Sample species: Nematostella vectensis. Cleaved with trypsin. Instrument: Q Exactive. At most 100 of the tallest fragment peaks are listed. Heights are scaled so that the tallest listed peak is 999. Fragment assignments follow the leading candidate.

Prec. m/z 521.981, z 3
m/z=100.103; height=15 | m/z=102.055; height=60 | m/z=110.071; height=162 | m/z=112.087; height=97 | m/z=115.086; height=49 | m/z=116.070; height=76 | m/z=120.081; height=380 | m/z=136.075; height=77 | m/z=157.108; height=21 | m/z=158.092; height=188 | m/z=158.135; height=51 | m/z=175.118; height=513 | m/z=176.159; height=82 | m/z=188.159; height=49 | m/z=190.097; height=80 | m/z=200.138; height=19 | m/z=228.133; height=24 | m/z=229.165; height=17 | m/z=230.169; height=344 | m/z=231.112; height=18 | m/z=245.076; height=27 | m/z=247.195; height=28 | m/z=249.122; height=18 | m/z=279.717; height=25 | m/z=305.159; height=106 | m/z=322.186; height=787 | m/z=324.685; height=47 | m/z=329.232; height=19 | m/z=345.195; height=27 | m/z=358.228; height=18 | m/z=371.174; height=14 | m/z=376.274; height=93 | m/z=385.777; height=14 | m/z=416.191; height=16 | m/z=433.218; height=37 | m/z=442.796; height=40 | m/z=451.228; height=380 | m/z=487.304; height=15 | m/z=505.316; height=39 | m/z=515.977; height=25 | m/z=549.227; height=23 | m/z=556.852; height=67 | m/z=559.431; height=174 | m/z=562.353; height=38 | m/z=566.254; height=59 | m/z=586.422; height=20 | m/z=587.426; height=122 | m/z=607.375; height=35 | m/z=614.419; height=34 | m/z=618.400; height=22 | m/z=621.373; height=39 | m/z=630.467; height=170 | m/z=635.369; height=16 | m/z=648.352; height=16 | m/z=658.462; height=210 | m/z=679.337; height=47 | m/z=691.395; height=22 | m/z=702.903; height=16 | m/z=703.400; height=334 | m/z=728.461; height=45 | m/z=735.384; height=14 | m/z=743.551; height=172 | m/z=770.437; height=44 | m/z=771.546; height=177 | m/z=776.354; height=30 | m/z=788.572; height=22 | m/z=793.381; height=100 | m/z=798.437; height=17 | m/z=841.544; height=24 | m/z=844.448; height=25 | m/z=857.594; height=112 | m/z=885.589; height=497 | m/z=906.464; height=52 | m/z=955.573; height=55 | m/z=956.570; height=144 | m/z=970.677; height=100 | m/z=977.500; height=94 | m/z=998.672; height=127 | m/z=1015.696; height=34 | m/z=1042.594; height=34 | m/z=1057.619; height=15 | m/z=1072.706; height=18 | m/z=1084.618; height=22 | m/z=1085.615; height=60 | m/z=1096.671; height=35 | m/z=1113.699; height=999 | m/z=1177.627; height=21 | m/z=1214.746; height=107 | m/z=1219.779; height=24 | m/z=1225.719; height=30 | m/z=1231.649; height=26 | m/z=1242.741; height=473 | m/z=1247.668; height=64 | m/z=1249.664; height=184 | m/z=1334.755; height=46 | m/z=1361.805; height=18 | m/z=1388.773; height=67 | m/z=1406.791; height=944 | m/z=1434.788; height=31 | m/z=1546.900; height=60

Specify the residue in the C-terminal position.
Arginine, R.

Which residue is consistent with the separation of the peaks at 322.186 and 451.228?
For a gap of 129.042, the match is glutamate (E), with residue mass 129.043.

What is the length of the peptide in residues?
9 residues.

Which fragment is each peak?
175.12 -> y1 +R, 322.19 -> y2 +F, 451.23 -> y3 +E, 566.25 -> y4 +D, 679.34 -> y5 +I, 793.38 -> y6 +N, 906.46 -> y7 +L, 977.50 -> y8 +A, 587.43 -> b1 +[TMT6plex]-K[TMT6plex], 658.46 -> b2 +A, 771.55 -> b3 +L, 885.59 -> b4 +N, 998.67 -> b5 +I, 1113.70 -> b6 +D, 1242.74 -> b7 +E, 157.11 -> y1-H2O, 158.09 -> y1-NH3, 305.16 -> y2-NH3, 433.22 -> y3-H2O, 549.23 -> y4-NH3, 776.35 -> y6-NH3, 1096.67 -> b6-NH3, 1225.72 -> b7-NH3, 559.43 -> a1, 630.47 -> a2, 743.55 -> a3, 857.59 -> a4, 970.68 -> a5, 1214.75 -> a7, 515.98 -> parent-H2O+++, 200.14 -> int(LN-CO), 228.13 -> int(LN), 245.08 -> int(DE), 102.06 -> immonium E, 112.09 -> immonium R-NH3, 120.08 -> immonium F, 230.17 -> intact tag

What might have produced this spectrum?
* [TMT6plex]-K[TMT6plex]ALNIDEFR (very high, 99%)